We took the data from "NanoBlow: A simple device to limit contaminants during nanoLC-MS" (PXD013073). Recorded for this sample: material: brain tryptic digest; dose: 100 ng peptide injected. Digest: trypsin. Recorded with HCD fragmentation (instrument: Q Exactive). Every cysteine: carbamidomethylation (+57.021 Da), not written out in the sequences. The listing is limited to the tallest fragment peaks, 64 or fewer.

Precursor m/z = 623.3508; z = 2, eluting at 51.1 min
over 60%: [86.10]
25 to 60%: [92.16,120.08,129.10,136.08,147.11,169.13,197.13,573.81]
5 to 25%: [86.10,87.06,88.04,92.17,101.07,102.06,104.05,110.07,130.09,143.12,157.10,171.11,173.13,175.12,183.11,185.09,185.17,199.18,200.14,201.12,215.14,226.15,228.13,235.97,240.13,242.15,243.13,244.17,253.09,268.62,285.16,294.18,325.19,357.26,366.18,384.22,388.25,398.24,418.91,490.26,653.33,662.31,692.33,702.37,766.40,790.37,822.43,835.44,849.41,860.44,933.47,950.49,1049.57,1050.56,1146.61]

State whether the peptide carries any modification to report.
No modifications to list.

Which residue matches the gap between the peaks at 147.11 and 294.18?
The spacing comes out at 147.07. That corresponds to phenylalanine (F), residue mass 147.07.

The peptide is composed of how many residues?
11 residues long.

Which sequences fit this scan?
VPVQNDVTVFK [99%]

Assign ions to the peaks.
imm(N) (87.06) | imm(D) (88.04) | imm(Q) (101.07) | imm(F) (120.08) | y1-H2O (129.10) | y1-NH3 (130.09) | y1 (147.11) | a2 (169.13) | b2 (197.13) | y2 (294.18) | int. PVQ (325.19) | y10++ (573.81) | b6 (653.33) | y7 (822.43) | b8-H2O (835.44) | y8-NH3 (933.47) | y8 (950.49) | y9 (1049.57) | y10 (1146.61)

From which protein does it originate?
480-kDa ankyrinG (Ank3, W6PPR4), residues 2769 to 2779.

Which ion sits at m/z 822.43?
m/z: 822.43 | Ion: y7 | Description: the last 7 residues (NDVTVFK), charge 1+